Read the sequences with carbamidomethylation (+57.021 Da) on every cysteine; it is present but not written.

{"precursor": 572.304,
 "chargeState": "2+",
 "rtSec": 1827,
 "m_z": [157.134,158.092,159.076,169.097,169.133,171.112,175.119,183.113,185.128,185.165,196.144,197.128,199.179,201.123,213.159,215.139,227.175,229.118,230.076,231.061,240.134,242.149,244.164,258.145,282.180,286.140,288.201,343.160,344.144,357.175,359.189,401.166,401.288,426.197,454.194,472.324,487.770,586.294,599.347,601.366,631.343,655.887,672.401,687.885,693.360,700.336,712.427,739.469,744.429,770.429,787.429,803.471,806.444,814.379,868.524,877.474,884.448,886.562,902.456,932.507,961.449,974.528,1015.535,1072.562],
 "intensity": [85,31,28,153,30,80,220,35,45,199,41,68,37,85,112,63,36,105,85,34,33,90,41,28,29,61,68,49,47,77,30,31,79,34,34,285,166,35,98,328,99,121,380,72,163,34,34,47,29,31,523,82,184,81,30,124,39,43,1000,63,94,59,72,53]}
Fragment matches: y8 902.456 | y7 787.429 | y6 672.401 | y5 601.366 | y4 472.324 | y1 175.119 | internal LD 229.118 | b3 242.149 | internal AL-CO 157.134 | internal LD-CO 201.123 | internal GL 171.112 | y3 401.288 | b4 357.175 | y9 1015.535 | y2 288.201 | internal GLD 286.140 | y10 1072.562 | internal LDD 344.144 | internal AL 185.128 | y8-H2O 884.448 | internal LI-CO 199.179 | internal LI 227.175 | b5-H2O 454.194 | internal DD 231.061 | y1-NH3 158.092 | internal GLDD 401.166
Match: AGLDDAEALIR (prob. 99%)
PTMs: none; Formula: C48H82N14O18; Bond coverage: 10 of 10; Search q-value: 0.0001; Stretches of unproven order: none

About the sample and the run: Species sampled: Nicotiana benthamiana. Experimental condition: material: leaf; treatment: biotin labelling; extract: streptavidin enrichment of biotinylated proteins. The protease here was trypsin. How were the spectra acquired? On Q Exactive, using HCD.